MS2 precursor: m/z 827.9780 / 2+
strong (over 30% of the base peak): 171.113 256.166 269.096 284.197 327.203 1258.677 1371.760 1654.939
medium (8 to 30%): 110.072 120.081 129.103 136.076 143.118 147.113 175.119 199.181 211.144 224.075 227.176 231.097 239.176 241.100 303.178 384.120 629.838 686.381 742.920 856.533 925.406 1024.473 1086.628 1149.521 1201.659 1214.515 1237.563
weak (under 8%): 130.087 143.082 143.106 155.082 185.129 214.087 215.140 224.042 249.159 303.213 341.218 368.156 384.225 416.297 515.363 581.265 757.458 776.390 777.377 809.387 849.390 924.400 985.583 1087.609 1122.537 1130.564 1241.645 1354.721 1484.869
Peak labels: y1 +K = 147.113 | y2 +R = 303.213 | y3 +L = 416.297 | y4 +V = 515.363 | y6 +NQ = 757.458 | y7 +V = 856.533 | y8 +E = 985.583 | y9 +T = 1086.628 | y10 +D = 1201.659 | y11 +G = 1258.677 | y11(2+) = 629.838 | y12 +L = 1371.760 | y12(2+) = 686.381 | y13 +I = 1484.869 | y13(2+) = 742.920 | b2 +GI = 171.113 | b3 +I = 284.197 | y1-H2O = 129.103 | y1-NH3 = 130.087 | y11-NH3 = 1241.645 | y12-NH3 = 1354.721 | a2 = 143.118 | precursor = 1654.939 | int(II-CO) = 199.181 | int(II) = 227.176 | int(TE) = 231.097 | int(QVL) = 341.218
Candidate sequences: {"GIILGDTEVNQVLRK": 0.99}
PTMs: none | Error: +0.0 ppm | Bonds covered: 12 of 14 | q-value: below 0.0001 | From protein: Uncharacterized protein YwfO (ywfO, P39651) | Taxon: Bacillus subtilis | Observed mass: 1653.941 Da

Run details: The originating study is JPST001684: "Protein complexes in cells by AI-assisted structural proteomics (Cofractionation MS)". organism=Bacillus subtilis subsp. subtilis str. 168. The proteins had been digested by trypsin. The measurements were made on Q Exactive.